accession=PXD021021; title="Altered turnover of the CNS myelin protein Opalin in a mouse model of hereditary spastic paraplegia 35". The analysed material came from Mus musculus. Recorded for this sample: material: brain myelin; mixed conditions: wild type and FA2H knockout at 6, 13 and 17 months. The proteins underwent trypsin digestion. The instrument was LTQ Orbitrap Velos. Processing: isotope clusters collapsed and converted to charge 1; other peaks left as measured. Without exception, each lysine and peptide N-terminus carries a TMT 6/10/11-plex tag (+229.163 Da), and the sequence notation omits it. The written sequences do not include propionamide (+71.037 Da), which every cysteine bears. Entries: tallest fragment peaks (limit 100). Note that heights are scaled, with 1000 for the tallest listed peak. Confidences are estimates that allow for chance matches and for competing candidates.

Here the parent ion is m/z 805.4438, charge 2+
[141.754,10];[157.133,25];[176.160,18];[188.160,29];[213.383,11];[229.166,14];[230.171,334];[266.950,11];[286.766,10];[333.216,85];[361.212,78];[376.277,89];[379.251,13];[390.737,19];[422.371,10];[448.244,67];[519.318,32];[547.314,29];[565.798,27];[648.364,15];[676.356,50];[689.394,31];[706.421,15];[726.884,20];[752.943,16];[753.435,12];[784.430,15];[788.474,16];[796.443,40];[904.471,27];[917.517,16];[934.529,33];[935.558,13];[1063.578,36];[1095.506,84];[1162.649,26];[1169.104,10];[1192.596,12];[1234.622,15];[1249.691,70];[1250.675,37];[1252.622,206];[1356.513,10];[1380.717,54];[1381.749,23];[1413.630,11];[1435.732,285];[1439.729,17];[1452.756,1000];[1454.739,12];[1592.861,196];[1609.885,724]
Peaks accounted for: y1 +K 376.277; y3 +CR 706.421; y5 +EV 934.529; y6 +E 1063.578; y7 +V 1162.649; y8 +S 1249.691; b1 +M 361.212; b2 +S 448.244; b3 +V 547.314; b4 +E 676.356; b6 +EV 904.471; b8 +CR 1234.622; y3-NH3 689.394; y4-NH3 788.474; y5-NH3 917.517; a1 333.216; a3 519.318; a4 648.364; parent-H2O^2 796.443; parent 1609.885; cleaved tag 230.171
Putative IDs:
1) MSVEEVCRK (prob. 99%)
Modified residues: only the fixed ones | Monoisotopic mass: 1608.8733 Da | Cleavages seen: 6 of 8 | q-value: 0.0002 | Taxon: Mus musculus | Stretches of unproven order: E5-V6, C7-R8